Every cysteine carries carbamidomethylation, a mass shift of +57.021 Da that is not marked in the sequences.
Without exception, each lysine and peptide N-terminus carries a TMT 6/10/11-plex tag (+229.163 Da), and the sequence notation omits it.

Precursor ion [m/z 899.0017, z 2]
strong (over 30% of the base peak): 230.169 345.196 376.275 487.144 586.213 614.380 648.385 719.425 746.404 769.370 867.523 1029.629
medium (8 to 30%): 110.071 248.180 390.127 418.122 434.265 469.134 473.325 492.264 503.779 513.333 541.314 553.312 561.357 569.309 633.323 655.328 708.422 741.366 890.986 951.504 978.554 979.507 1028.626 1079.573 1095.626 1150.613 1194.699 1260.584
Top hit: DFYNPLVASGQK [very strong]
PTMs: only the fixed ones
Elemental formula: C77[13C]8H131N17[15N]2O23
Mass error: +0.8 ppm
Share of listed intensity explained: 38%
From protein: Claudin (CLDN4, A0ABI8AA59)
Taxon: Felis catus
Measured neutral mass: 1795.989 Da
Fragment ions:
- y1, 376.275
- y3, 561.357
- y4, 648.385
- y5, 719.425
- y8, 1028.626
- b1, 345.196
- b2, 492.264
- b3, 655.328
- b4, 769.370
- b6, 979.507
- tag ion, 230.169

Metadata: Organism: Felis catus. Experimental condition: material: kidney cortex. Digestion enzyme: trypsin. Mass spectrometer: Orbitrap Fusion Lumos.